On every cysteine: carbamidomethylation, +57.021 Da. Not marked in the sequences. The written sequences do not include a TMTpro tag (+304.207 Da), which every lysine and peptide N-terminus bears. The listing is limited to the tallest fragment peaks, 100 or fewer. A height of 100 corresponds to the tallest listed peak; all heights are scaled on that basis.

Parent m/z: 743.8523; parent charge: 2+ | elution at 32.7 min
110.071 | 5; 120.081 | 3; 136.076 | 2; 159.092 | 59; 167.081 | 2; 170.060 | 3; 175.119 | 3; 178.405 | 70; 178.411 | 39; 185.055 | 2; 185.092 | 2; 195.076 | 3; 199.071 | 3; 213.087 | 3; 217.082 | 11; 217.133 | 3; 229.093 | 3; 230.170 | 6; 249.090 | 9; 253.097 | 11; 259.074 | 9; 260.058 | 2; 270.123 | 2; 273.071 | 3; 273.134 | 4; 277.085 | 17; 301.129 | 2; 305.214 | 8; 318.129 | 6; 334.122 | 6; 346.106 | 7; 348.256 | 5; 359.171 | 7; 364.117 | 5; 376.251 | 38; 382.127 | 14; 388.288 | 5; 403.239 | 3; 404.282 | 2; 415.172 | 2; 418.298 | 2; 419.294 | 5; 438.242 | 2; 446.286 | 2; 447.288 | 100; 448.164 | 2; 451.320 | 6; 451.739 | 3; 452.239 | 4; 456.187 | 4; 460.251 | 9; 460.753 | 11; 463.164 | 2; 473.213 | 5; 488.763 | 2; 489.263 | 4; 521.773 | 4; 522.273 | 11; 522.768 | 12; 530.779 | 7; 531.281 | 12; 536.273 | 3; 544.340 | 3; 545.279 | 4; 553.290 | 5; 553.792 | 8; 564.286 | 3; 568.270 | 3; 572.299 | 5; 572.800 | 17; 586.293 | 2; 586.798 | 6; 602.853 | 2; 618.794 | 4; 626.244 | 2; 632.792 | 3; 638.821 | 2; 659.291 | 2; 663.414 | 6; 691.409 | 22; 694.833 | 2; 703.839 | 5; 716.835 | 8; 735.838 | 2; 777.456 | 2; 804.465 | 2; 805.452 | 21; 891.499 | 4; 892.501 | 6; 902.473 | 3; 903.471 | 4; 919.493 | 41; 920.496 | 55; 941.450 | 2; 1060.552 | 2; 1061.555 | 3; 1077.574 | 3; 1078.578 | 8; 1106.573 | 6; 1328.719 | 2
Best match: AAPFNNWM(ox)ES
Probability correct: 99%
Other contenders: none found
Modifications: oxidation on M8
Molecular formula: C60[13C]7H96N14[15N]2O20S
Explained intensity: 43%
Cleavages seen: 7 of 9
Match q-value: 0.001
Protein match: Alpha-actinin-4 (ACTN4, O43707)
Protein positions: 537-546
Measured neutral mass: 1485.690 Da
Cleavage: one end was not made by the enzyme
Fragment assignments: [(382.13, "y3"), (376.25, "b1"), (447.29, "b2"), (544.34, "b3"), (691.41, "b4"), (805.45, "b5"), (919.49, "b6"), (217.08, "y2-H2O"), (318.13, "y3-CH4SO"), (364.12, "y3-H2O"), (902.47, "b6-NH3"), (348.26, "a1"), (419.29, "a2"), (663.41, "a4"), (777.46, "a5"), (891.50, "a6"), (359.17, "PFN internal"), (415.17, "NNW internal"), (448.16, "NWM(ox) internal"), (463.16, "WM(ox)E internal"), (473.21, "PFNN internal"), (659.29, "PFNNW internal"), (120.08, "imm F"), (159.09, "imm W"), (305.21, "intact tag")]

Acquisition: This sample is of Homo sapiens origin. The proteins underwent trypsin digestion. Mass spectrometer: Orbitrap Fusion Lumos. Fragmentation method: HCD.